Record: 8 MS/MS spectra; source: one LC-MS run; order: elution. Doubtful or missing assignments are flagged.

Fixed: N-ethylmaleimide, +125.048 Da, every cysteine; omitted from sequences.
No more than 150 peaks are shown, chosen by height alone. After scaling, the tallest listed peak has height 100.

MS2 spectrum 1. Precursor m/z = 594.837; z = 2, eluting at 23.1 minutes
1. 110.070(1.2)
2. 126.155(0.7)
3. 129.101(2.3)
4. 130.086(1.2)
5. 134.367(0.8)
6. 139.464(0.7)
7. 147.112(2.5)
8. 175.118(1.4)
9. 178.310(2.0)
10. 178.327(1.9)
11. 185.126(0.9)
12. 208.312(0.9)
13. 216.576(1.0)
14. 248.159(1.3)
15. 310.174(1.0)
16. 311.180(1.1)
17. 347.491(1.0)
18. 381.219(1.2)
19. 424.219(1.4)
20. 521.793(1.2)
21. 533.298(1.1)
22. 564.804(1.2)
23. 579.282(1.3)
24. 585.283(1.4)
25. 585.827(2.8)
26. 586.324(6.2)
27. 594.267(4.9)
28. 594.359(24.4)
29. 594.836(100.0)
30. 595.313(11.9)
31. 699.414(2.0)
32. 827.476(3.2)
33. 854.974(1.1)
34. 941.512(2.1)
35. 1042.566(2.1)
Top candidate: RTQLSLQNTK (high)
Fragment annotation:
mz,ion
129.101,y(1)-H2O
130.086,y(1)-NH3
147.112,y(1)
248.159,y(2)
521.793,b(9)++
585.827,precursor-H2O++
586.324,b(5)
594.836,precursor++
699.414,b(6)
827.476,b(7)
941.512,b(8)
1042.566,b(9)

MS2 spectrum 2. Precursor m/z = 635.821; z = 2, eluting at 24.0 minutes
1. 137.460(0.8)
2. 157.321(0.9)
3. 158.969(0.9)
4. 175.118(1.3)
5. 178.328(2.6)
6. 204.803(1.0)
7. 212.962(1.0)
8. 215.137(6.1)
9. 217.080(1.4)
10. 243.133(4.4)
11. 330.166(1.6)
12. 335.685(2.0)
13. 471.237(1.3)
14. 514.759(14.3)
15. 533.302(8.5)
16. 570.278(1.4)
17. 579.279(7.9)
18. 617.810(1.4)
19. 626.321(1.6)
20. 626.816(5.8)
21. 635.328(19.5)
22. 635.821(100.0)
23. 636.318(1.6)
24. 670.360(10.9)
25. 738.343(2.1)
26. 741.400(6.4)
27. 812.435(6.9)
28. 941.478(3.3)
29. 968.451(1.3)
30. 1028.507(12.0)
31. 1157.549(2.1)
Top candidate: unassigned

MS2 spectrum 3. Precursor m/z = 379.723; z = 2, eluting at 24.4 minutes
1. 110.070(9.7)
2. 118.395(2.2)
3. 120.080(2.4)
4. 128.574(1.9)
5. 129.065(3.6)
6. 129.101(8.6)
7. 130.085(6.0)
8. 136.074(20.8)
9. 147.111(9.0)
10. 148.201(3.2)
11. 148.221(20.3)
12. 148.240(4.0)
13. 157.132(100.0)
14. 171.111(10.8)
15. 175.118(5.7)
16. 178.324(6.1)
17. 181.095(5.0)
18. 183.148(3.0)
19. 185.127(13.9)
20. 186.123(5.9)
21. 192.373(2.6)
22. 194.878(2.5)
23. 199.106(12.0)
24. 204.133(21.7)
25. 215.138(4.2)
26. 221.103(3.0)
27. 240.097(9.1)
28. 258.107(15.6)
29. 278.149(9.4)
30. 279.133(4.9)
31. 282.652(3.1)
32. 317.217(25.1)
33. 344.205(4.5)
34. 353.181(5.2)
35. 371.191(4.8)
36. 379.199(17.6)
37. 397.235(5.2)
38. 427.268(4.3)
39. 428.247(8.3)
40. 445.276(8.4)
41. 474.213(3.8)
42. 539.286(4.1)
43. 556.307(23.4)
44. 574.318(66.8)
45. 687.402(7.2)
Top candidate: AIEQLGK (high)
Fragment annotation:
mz,ion
129.101,y(1)-H2O
130.085,y(1)-NH3
147.111,y(1)
157.132,a(2)
171.111,int. LG
185.127,b(2)
186.123,y(2)-H2O
204.133,y(2)
240.097,int. EQ-H2O
258.107,int. EQ
317.217,y(3)
344.205,y(6)++
353.181,int. IEQ-H2O
371.191,int. IEQ
427.268,y(4)-H2O
428.247,y(4)-NH3
445.276,y(4)
556.307,y(5)-H2O
574.318,y(5)
687.402,y(6)

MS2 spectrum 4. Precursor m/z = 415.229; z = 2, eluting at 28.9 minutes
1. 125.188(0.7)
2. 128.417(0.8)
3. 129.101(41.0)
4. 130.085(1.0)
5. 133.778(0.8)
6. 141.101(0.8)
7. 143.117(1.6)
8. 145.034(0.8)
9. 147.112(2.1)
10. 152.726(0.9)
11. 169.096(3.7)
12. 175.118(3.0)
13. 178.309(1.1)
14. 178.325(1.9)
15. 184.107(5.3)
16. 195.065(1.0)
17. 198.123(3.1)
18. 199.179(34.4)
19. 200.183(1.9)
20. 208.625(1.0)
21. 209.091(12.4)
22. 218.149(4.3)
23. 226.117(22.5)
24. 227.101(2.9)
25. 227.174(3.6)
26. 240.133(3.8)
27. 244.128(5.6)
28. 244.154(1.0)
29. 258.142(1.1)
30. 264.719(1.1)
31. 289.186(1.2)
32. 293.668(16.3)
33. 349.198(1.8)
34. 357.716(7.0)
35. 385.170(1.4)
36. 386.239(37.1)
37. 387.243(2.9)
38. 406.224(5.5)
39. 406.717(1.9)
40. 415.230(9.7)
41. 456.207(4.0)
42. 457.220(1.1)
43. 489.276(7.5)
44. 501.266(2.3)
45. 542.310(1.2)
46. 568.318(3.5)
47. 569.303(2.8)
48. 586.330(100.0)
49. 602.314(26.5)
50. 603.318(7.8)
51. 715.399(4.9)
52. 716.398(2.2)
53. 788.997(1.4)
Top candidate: not identified

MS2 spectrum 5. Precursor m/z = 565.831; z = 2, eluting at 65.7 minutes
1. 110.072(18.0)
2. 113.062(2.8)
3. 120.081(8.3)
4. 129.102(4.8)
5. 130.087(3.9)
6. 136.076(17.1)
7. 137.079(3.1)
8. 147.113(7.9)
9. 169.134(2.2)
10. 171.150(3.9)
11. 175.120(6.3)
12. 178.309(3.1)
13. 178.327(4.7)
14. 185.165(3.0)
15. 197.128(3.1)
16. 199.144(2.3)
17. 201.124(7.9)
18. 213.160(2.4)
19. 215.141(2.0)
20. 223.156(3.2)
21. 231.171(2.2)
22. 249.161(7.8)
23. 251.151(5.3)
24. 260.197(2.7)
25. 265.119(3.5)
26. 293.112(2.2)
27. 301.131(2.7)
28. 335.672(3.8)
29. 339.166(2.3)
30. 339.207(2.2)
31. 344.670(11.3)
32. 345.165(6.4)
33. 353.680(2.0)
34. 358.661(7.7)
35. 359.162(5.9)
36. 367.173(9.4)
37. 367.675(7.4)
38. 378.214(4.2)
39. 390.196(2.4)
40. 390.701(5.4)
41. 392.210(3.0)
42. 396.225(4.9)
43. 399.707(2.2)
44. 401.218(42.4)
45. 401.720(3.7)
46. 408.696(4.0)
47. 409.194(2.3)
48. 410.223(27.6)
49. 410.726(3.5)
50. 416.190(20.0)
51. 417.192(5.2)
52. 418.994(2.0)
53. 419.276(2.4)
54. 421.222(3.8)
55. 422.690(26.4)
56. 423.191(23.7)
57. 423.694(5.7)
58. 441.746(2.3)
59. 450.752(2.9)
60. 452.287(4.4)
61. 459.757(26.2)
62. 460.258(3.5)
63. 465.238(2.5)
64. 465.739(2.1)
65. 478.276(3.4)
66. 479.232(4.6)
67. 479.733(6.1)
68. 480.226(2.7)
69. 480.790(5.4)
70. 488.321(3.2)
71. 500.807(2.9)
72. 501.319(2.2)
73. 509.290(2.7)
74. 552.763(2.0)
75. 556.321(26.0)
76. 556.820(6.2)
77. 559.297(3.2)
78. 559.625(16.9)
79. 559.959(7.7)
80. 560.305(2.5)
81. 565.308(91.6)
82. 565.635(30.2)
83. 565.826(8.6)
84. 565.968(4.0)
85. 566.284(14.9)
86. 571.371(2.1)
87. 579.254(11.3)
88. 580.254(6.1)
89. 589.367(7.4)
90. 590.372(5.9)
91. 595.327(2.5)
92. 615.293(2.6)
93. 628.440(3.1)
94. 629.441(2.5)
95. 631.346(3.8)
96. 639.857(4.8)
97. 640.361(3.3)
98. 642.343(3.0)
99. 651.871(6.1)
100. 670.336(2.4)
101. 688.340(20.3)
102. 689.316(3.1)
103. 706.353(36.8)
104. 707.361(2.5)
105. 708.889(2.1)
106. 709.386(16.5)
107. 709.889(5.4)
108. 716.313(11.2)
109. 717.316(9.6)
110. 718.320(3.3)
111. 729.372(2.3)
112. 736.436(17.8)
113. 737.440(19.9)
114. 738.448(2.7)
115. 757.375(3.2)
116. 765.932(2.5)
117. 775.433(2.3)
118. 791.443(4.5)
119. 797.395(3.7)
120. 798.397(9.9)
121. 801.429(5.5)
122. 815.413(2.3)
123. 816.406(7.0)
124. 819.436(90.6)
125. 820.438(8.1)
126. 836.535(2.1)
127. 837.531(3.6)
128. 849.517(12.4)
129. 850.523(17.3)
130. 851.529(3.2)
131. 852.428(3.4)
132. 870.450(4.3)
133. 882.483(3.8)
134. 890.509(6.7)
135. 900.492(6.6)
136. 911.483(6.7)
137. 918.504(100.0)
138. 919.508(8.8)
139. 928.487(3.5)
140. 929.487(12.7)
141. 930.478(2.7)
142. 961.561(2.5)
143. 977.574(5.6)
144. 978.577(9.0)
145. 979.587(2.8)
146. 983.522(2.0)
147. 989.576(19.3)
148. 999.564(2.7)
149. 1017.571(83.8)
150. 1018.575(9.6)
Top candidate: no peptide assigned

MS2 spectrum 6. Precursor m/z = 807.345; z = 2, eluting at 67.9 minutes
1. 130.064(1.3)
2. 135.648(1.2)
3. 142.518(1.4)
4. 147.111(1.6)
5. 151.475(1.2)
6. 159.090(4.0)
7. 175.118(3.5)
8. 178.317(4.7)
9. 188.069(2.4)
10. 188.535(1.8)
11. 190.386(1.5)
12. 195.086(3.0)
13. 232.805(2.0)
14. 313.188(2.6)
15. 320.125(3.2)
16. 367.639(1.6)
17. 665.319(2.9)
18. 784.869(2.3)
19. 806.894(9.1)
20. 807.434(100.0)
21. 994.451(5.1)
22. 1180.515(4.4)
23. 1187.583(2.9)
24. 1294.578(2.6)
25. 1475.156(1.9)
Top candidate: no peptide assigned

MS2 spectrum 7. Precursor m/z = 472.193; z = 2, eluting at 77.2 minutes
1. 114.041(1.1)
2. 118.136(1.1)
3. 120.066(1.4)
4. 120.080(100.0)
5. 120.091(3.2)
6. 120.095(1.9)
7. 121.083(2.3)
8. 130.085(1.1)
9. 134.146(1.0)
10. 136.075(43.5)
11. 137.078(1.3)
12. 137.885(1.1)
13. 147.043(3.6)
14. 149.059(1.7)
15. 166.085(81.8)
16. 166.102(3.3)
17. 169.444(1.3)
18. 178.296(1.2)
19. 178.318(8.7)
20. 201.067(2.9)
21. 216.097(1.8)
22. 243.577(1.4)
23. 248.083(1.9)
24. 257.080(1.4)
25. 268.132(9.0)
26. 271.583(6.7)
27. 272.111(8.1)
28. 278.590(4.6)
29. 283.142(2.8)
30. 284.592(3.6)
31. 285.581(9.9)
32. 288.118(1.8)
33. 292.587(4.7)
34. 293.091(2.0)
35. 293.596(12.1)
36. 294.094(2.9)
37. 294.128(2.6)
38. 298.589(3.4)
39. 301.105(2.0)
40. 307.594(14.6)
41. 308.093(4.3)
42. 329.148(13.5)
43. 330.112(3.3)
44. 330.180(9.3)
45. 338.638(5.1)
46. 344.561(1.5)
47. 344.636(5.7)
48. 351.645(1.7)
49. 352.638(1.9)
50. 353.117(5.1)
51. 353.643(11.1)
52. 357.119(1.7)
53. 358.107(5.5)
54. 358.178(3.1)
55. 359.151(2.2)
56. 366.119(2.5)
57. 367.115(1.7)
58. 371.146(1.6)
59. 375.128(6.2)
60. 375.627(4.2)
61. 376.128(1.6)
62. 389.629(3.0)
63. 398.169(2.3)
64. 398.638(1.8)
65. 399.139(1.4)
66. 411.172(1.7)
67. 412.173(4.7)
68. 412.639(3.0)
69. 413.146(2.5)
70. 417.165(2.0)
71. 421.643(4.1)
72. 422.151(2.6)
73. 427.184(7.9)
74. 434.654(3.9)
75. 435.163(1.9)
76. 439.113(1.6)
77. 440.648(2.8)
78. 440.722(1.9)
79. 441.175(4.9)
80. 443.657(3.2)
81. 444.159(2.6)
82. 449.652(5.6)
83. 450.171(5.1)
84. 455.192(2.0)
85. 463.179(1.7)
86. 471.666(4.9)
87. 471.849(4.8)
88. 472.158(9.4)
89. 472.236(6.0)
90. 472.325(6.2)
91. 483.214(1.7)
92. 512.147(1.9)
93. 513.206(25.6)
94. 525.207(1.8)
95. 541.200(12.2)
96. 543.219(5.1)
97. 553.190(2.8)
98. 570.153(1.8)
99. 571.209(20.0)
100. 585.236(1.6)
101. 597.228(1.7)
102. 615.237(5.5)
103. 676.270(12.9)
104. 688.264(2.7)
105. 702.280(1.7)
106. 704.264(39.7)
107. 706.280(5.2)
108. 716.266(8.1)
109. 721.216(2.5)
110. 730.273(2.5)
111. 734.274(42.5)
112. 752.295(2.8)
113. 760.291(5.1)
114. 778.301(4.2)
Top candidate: not identified

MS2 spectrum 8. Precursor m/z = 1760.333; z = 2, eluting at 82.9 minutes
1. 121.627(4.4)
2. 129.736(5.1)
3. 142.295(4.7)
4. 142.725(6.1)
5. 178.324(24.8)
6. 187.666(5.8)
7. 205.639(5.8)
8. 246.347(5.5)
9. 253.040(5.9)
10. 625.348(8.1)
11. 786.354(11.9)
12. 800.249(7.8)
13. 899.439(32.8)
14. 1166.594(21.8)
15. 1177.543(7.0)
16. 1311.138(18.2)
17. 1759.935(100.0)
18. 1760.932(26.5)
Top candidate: AQQMQAAGIPGIPPYMPGAPM(+15.99)YYGPAGYPQPGAR (very low); or AQQMQAAGIPGIPPYM(+15.99)PGAPMYYGPAGYPQPGAR (very low)
Fragment annotation for the leading candidate:
mz,ion
625.348,y(6)
786.354,b(8)
899.439,b(9)
1166.594,b(12)
1177.543,y(22)++
1311.138,y(25)++

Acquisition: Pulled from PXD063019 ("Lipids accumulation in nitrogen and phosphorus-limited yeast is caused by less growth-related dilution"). The study's record names Yarrowia lipolytica and Rhodotorula toruloides. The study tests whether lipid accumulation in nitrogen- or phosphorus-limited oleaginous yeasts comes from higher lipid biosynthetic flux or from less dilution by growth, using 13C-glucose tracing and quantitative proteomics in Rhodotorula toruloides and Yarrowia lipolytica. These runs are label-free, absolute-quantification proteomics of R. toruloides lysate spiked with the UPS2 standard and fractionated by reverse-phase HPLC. Sample details: strain: IFO0880; material: cells; method: label-free data-dependent acquisition, Orbitrap Fusion Lumos. The proteins had been digested by trypsin. Frag. method: HCD.